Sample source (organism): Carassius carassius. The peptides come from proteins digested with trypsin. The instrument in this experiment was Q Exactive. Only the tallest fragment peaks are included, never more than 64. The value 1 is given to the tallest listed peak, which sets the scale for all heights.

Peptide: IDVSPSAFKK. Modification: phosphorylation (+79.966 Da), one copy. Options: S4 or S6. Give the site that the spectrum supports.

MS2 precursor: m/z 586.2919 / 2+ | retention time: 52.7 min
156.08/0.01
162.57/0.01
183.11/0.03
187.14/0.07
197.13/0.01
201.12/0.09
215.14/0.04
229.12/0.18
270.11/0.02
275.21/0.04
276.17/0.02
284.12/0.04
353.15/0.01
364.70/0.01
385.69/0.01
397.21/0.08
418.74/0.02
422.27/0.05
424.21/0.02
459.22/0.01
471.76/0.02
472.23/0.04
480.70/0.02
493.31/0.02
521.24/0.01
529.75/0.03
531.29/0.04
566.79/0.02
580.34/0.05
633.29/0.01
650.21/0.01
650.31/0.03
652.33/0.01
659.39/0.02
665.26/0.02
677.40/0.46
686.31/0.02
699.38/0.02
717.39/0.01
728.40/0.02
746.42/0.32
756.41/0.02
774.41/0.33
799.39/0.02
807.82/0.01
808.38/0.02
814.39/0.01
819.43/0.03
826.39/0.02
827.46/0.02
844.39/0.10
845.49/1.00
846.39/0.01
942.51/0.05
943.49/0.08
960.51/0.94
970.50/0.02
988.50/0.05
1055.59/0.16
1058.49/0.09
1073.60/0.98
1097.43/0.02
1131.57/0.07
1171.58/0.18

Ion evidence (y5 at 580.34 and y6 at 677.40) fits S4, not S6. The site of modification is S4; the peptide is IDVS(ph)PSAFKK.

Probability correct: 99%
Ions assigned:
mz,ion
201.12,a2
229.12,b2
275.21,y2
276.17,internal FK
397.21,b4-98
422.27,y3
493.31,y4
521.24,y9-17(2+)
529.75,y9(2+)
580.34,y5
652.33,b7-98
659.39,y6-18
677.40,y6
746.42,y7-98
799.39,b8-98
826.39,y7-18
844.39,y7
845.49,y8-98
960.51,y9-98
1058.49,y9
1171.58,precursor